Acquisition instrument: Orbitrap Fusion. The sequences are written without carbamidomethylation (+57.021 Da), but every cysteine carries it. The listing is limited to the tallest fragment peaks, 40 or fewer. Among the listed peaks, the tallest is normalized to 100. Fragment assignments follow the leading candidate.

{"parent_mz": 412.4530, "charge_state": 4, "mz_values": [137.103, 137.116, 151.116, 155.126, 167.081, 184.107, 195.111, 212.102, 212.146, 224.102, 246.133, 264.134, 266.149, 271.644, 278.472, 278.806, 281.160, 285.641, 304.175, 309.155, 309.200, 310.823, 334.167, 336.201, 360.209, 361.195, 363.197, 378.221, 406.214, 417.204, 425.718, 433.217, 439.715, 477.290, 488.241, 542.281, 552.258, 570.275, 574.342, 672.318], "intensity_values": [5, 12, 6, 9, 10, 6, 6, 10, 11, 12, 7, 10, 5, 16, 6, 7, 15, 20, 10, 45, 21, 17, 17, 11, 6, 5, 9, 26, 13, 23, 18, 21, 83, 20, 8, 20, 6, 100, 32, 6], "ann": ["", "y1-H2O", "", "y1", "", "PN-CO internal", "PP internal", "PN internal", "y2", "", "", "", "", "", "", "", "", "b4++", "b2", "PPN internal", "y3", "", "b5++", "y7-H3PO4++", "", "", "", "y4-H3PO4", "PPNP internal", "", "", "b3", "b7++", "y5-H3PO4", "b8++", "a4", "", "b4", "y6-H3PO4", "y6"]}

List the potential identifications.
R[Label:13C(6)15N(4)]HEHPPNPPVS[Phospho]PGK[Label:13C(6)15N(2)] (0.99)